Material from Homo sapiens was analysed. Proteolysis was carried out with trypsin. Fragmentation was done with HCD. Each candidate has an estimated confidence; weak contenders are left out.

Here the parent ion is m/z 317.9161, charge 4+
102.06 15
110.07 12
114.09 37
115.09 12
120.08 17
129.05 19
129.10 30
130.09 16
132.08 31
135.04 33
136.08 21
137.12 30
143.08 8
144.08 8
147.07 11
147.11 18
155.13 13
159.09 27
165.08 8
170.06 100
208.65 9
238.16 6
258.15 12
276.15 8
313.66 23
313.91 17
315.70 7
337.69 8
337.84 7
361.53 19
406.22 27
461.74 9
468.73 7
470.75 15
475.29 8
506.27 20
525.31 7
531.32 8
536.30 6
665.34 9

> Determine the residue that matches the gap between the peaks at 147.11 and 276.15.
A residue mass of 129.04, that of glutamate (E), matches the observed gap of 129.04.

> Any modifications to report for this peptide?
None to report.

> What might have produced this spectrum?
WAAEHRLEEK [99%]

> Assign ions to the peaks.
y(1) (147.11) | y(2) (276.15) | y(5)²⁺ (337.69) | y(6)²⁺ (406.22) | y(7)²⁺ (470.75) | y(8)²⁺ (506.27) | y(8)³⁺ (337.84) | y(9)³⁺ (361.53) | y(1)-H2O (129.10) | y(1)-NH3 (130.09) | y(2)-H2O (258.15) | y(7)-H2O²⁺ (461.74) | prec-NH3⁴⁺ (313.66) | EHRL internal (536.30) | immonium E (102.06) | immonium H (110.07) | immonium W (159.09) | prec-NH3⁴⁺ M+1 (313.91)

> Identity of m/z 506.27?
The identity of the m/z 506.27 peak is y(8)²⁺: the last 8 residues (AEHRLEEK), charge 2+.

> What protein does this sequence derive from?
Coronin-2A (CORO2A, Q92828), residues 452 to 461.

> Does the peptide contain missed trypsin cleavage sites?
Missed cleavages: 1; C-terminal to R6.